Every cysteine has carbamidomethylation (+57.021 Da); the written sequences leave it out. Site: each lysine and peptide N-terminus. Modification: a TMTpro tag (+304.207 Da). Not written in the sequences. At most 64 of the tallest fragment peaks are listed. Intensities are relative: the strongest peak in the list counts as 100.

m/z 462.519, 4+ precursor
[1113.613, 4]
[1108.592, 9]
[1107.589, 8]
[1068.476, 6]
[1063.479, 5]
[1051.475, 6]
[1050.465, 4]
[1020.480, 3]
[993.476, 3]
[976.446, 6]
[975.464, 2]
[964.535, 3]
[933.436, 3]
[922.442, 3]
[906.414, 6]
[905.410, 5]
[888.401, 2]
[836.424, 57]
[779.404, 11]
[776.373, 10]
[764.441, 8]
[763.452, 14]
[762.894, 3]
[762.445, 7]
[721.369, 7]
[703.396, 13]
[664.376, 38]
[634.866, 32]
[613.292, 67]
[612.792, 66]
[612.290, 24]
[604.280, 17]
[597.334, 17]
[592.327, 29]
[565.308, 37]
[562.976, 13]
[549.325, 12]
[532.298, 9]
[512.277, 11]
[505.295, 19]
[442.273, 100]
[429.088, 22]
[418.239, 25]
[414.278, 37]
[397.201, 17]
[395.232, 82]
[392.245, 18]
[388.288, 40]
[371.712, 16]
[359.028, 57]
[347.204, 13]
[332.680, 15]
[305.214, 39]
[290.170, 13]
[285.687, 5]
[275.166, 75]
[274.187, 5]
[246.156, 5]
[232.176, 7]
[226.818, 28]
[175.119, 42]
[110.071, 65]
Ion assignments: imm H at 110.071, y1+ at 175.119, y2+ at 246.156, b2++ at 290.170, tag ion at 305.214, y3+ at 347.204, b5+++ at 395.232, a1+ at 414.278, y4+ at 418.239, b1+ at 442.273, y5+ at 565.308, y9++ at 634.866, y6+ at 664.376, y10++ at 703.396, y7+ at 779.404, y8+ at 836.424
Best candidate: HHKGDVFATAR (very strong, 99%)
PTMs: only the fixed ones | Elemental formula: C70[13C]14H133N21[15N]4O21 | Monoisotopic mass: 1846.0459 Da | Matched intensity: 46%
Probably co-isolated: SAEEDAFRR, charge 3, m/z 462.24; its peaks: y4+ at 549.325, b3+ at 592.327, b4+ at 721.369, y7+ at 922.442, y8+ at 993.476

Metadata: Proteins were subjected to digestion with trypsin. For these measurements the instrument was Orbitrap Fusion Lumos.